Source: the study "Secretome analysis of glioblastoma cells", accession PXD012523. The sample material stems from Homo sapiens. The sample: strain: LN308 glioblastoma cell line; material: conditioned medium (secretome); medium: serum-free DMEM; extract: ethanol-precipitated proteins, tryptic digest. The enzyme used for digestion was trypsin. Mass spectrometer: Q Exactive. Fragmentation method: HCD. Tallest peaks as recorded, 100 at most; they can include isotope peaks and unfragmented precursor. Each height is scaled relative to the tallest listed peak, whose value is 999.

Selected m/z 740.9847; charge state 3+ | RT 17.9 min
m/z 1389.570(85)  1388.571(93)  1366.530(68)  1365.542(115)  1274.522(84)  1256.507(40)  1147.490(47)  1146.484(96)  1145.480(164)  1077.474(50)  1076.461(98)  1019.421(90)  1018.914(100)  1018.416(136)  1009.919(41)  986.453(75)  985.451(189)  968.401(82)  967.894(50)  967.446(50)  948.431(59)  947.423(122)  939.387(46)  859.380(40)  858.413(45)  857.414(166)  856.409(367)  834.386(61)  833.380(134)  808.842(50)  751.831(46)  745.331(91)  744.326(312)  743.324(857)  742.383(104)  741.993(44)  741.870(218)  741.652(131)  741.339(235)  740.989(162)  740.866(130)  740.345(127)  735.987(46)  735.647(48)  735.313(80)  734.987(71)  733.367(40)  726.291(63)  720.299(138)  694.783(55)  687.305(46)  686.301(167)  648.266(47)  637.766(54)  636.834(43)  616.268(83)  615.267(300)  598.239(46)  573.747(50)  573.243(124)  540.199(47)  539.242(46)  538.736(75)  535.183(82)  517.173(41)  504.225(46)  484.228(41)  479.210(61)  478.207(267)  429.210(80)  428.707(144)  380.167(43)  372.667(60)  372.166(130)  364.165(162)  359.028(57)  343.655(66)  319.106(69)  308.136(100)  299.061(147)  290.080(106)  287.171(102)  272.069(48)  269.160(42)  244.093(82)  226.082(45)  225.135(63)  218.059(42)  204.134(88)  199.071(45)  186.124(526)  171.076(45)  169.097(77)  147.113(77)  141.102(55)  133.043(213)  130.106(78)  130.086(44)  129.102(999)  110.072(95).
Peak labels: {"147.113": "y1+ +K", "204.134": "y2+ +G", "364.165": "y3+ +C[Carbamidomethyl]", "478.207": "y4+ +N", "615.267": "y5+ +H", "308.136": "y5++", "686.301": "y6+ +A", "343.655": "y6++", "743.324": "y7+ +G", "372.166": "y7++", "856.409": "y8+ +I", "428.707": "y8++", "985.451": "y9+ +E", "1145.480": "y10+ +C[Carbamidomethyl]", "573.243": "y10++", "1274.522": "y11+ +E", "637.766": "y11++", "1388.571": "y12+ +N", "694.783": "y12++", "808.842": "y14++ +DI", "939.387": "y16++ +C[Carbamidomethyl]T", "967.894": "y17++ +G", "1018.416": "y18++ +T", "186.124": "b2+ +GK", "287.171": "b3+ +T", "504.225": "b5+ +GC[Carbamidomethyl]", "720.299": "b7+ +TD", "833.380": "b8+ +I", "947.423": "b9+ +N", "1076.461": "b10+ +E", "538.736": "b10++", "1365.542": "b12+ +C[Carbamidomethyl]E", "129.102": "y1-H2O+", "130.086": "y1-NH3+", "598.239": "y5-NH3+", "726.291": "y7-NH3+", "967.446": "y9-H2O+", "484.228": "y9-H2O++", "1256.507": "y11-H2O+", "169.097": "b2-NH3+", "269.160": "b3-H2O+", "734.987": "prec-H2O+++", "740.989": "prec+++", "218.059": "internal GC[Carbamidomethyl]", "226.082": "internal NE-H2O", "244.093": "internal NE", "272.069": "internal EC[Carbamidomethyl]-H2O", "290.080": "internal EC[Carbamidomethyl]", "319.106": "internal TGC[Carbamidomethyl]", "380.167": "internal GAHN", "110.072": "imm H", "133.043": "imm C(cam)", "130.106": "y1-H2O+ isotope", "372.667": "y7++ isotope", "429.210": "y8++ isotope", "479.210": "y4+ isotope", "539.242": "b10++ isotope", "573.747": "y10++ isotope", "616.268": "y5+ isotope", "687.305": "y6+ isotope", "744.326": "y7+ isotope", "745.331": "y7+ 2nd isotope", "834.386": "b8+ isotope", "857.414": "y8+ isotope", "858.413": "y8+ 2nd isotope", "948.431": "b9+ isotope", "968.401": "y17++ isotope", "986.453": "y9+ isotope", "1018.914": "y18++ isotope", "1019.421": "y18++ 2nd isotope", "1146.484": "y10+ isotope", "1147.490": "y10+ 2nd isotope", "1389.570": "y12+ isotope"}
Best candidate: GKTGC[Carbamidomethyl]TDINEC[Carbamidomethyl]EIGAHNC[Carbamidomethyl]GK
Estimated confidence: confident
Mods: carbamidomethylation on C5, carbamidomethylation on C11 and carbamidomethylation on C18
Elemental formula: C86H141N29O34S3
Monoisotopic mass: 2219.9358 Da
Error: -1.6 ppm
Cleavages seen: 18 of 19
Taxon: Homo sapiens
Residues whose order the peaks leave open: G1-K2